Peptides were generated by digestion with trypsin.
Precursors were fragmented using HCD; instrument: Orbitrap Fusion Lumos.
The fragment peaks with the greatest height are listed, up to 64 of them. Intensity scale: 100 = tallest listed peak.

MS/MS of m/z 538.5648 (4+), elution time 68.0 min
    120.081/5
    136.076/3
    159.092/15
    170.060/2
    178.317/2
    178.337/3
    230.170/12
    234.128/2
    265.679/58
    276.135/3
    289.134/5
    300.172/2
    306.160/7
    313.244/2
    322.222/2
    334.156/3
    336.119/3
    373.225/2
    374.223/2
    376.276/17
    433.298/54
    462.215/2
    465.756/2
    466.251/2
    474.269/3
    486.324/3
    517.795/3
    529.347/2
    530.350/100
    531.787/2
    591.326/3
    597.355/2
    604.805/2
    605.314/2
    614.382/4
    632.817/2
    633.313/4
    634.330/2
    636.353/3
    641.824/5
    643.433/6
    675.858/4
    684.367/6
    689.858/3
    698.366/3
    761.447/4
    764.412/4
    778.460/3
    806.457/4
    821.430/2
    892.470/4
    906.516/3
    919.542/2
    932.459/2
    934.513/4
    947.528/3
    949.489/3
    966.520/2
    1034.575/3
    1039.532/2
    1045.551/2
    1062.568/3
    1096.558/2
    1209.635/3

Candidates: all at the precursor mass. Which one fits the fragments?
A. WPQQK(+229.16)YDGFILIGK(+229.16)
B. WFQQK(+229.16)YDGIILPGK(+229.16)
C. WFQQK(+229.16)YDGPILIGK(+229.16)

Best fit: B

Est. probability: 99%
Assignments: immonium F at 120.081; immonium Y at 136.076; immonium W at 159.092; cleaved tag at 230.170; y3 2+ at 265.679; FQ internal at 276.135; a2 at 306.160; y4 2+ at 322.222; b2 at 334.156; YDG internal at 336.119; y1 at 376.276; y2 at 433.298; b3 at 462.215; b5-NH3 2+ at 465.756; b5 2+ at 474.269; QK(+229.16) internal at 486.324; y3 at 530.350; b7-NH3 2+ at 604.805; QQK(+229.16) internal at 614.382; b8-H2O 2+ at 632.817; b8-NH3 2+ at 633.313; K(+229.16)YD internal at 636.353; b8 2+ at 641.824; y4 at 643.433; b9-NH3 2+ at 689.858; b9 2+ at 698.366; FQQK(+229.16) internal at 761.447; QK(+229.16)YD internal at 764.412; a5 at 919.542; b5 at 947.528